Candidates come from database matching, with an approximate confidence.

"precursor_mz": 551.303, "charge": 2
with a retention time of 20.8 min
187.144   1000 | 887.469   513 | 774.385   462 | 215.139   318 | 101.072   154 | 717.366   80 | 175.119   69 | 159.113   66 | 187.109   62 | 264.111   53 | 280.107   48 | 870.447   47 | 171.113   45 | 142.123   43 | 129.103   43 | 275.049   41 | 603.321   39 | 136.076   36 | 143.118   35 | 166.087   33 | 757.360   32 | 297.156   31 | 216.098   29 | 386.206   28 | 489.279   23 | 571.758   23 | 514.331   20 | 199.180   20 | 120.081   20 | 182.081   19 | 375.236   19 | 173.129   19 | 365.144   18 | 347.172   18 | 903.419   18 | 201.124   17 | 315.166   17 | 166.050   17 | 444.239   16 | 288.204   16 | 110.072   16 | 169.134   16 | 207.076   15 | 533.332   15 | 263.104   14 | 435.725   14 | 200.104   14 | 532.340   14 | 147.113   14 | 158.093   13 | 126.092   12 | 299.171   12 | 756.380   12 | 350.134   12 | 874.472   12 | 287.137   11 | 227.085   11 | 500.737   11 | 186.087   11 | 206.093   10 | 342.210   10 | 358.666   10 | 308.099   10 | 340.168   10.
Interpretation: TIIGNNNSIR [firm]
Calculated mass: 1100.5938 Da
Bonds covered: 8 of 9
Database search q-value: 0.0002
Observed mass: 1100.591 Da
Residues the ladder does not order: T1-I2
Explained peaks: y1 +R 175.119; y2 +I 288.204; y3 +S 375.236; y4 +N 489.279; y5 +N 603.321; y6 +N 717.366; y7 +G 774.385; y8 +I 887.469; y8^2 444.239; b2 +TI 215.139; y1-NH3 158.093; y7-H2O 756.380; y7-NH3 757.360; y8-NH3 870.447; y8-NH3^2 435.725; a2 187.144; int. IG-CO 143.118; int. IG 171.113; int. SI-CO 173.129; int. SI 201.124; int. NSI-H2O 297.156; int. NSI 315.166

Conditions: The digestion used trypsin. Data were collected with HCD fragmentation on Q Exactive HF.